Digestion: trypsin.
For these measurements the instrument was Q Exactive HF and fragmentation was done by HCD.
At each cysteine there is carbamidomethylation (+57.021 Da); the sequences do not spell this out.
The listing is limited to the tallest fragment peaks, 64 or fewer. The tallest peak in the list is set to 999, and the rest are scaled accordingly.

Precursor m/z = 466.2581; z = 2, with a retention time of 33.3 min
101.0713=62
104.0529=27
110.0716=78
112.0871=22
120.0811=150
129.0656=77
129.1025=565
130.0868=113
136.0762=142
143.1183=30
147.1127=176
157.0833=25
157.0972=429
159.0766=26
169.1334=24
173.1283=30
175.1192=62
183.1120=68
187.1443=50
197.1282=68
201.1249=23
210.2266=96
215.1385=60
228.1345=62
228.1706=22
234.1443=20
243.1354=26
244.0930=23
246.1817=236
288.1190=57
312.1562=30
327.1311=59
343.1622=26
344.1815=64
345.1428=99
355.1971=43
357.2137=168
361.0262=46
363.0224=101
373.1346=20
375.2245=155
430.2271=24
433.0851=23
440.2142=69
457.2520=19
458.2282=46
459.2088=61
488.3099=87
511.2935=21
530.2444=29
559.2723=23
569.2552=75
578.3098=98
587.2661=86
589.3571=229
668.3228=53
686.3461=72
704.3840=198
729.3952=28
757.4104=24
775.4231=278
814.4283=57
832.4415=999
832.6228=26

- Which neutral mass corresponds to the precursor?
  930.502 Da. Working: subtract the proton mass 1.00728 from the m/z, then multiply by 2.

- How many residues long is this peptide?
  9 residues in total.

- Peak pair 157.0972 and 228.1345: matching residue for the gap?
  Subtraction gives 71.0373, which matches the residue mass of alanine (A) (71.0371).

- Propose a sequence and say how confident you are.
  VGADTIEVK (confident)

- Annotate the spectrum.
  y8 = 832.4415 | a2 = 129.1025 | b2 = 157.0972 | y7 = 775.4231 | y2 = 246.1817 | y5 = 589.3571 | y6 = 704.3840 | y1 = 147.1127 | y3-H2O = 357.2137 | y3 = 375.2245 | y1-NH3 = 130.0868 | internal GADT = 345.1428 | y4 = 488.3099 | internal GA = 129.0656 | internal TI-H2O = 197.1282 | y6-NH3²⁺ = 344.1815 | internal GA-CO = 101.0713 | b3 = 228.1345 | internal DTIE = 459.2088 | internal TI = 215.1385 | y8-H2O = 814.4283 | internal ADT = 288.1190 | b7-H2O = 668.3228 | internal TI-CO = 187.1443 | internal IE = 243.1354 | b4 = 343.1622 | y7-H2O = 757.4104 | internal GAD = 244.0930 | y2-H2O = 228.1706 | parent-H2O²⁺ = 457.2520

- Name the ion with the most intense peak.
  At m/z 832.4415 the ion is y8, which denotes the last 8 residues (GADTIEVK), charge 1+.